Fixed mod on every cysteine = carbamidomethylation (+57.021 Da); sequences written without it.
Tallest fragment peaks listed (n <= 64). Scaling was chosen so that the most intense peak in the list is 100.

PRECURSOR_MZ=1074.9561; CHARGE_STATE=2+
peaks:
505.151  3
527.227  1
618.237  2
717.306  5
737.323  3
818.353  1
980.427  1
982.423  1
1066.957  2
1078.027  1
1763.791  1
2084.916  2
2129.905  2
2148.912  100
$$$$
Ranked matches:
- SPCCIVTSTYGWTANM(ox)ER [0.90]
Calculated mass: 2147.9074 Da
Precursor error: -4.6 ppm
Intensity explained: 91%
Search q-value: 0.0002
Precursor neutral mass: 2147.898 Da
Cleavage: one end was not made by the enzyme
Order not fixed by the main ion series: S1-C4, S8-Y10, G11-W12, T13-R18
Matched peaks: {"2148.912": "precursor", "717.306": "b6", "505.151": "b4", "737.323": "y6", "618.237": "b5", "980.427": "y8", "818.353": "b7"}

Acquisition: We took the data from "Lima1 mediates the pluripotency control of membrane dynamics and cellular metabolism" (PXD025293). The sample analysed here came from Mus musculus. The sample: treatment: proximity-dependent biotinylation of Lima1 interactors; extract: anti-biotin antibody enrichment of biotinylated peptides. Proteolytic enzyme: trypsin. Measurements were performed with timsTOF Pro as the instrument. Fragment peaks have been charge-reduced to 1+ wherever their charge could be determined.